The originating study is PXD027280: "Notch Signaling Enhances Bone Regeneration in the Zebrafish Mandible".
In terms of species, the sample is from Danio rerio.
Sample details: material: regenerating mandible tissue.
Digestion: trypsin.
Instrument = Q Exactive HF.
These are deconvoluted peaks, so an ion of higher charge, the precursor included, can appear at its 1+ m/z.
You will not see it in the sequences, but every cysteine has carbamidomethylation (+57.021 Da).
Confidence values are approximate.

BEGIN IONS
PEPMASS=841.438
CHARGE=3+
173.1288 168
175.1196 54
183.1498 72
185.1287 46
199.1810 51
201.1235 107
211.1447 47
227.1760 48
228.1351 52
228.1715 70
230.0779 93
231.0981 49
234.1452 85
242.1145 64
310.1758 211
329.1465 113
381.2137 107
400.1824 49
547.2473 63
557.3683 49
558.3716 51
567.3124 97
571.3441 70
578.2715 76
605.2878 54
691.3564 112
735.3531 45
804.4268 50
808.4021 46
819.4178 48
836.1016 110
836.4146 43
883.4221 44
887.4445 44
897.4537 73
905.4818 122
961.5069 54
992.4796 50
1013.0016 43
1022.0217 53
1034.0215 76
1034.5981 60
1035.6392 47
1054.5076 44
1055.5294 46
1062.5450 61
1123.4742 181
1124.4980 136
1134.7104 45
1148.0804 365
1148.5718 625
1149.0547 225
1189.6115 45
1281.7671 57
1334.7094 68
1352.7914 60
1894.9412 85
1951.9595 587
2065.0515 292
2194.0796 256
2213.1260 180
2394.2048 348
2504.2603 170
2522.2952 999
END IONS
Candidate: KVTELGEELSDEERNLLSVAYK
Match confidence: very high
PTMs: none
Calculated monoisotopic mass: 2521.2912 Da
Backbone bonds with an ion: 11 of 21
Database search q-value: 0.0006
Taxon: Danio rerio
Precursor neutral mass: 2521.292 Da
Ions assigned:
- y2, 310.1758
- y3, 381.2137
- y5, 567.3124
- y16, 1894.9412
- y17, 1951.9595
- y18, 2065.0515
- y19, 2194.0796
- y20++, 1148.0804
- y21, 2394.2048
- b2, 228.1715
- b5, 571.3441
- b14++, 808.4021
- b18++, 1022.0217
- b20, 2213.1260
- b2-NH3, 211.1447
- b18-H2O++, 1013.0016
- b19-H2O++, 1062.5450
- p, 2522.2952